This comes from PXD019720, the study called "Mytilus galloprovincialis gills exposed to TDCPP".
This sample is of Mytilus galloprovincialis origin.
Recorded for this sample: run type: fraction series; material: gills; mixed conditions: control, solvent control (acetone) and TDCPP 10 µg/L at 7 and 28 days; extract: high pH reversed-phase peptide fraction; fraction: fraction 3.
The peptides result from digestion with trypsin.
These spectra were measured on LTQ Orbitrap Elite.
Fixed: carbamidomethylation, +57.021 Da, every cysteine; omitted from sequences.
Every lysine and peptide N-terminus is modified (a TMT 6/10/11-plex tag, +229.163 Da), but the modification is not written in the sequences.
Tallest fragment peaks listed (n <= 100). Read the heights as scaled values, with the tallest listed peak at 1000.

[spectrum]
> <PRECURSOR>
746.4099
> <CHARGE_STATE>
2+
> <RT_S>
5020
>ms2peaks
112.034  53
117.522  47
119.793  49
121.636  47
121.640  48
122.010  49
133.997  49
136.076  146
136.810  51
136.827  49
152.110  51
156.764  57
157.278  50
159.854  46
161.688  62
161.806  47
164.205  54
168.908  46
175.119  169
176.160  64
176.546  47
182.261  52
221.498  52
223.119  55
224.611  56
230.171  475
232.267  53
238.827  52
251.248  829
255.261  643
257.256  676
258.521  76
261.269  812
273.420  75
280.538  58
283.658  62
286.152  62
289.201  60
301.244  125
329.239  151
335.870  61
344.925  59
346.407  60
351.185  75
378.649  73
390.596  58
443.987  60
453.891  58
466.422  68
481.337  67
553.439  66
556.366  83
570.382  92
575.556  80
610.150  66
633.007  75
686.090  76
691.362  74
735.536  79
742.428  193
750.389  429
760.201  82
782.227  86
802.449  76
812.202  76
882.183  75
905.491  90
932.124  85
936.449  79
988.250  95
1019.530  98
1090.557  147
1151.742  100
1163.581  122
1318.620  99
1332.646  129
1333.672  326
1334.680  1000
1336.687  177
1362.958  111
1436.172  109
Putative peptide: VVQADYNAVQR
Confidence: very strong
Other candidates: none
Modifications: only the fixed ones | Theoretical neutral mass: 1490.8044 Da | Error: +0.5 ppm | Intensity explained: 21% | Bonds covered: 6 of 10 | From protein: AP-1 complex subunit gamma (MGAL_10B047065, A0A8B6BJ79) | Position in protein: 344-354 | Taxon: Mytilus galloprovincialis
Peak labels:
ion	m/z
y1	175.119
y6	750.389
y8	936.449
y10	1163.581
b1	329.239
b3	556.366
b5	742.428
b6	905.491
b7	1019.530
y2-NH3	286.152
a1	301.244
immonium Y	136.076
whole tag	230.171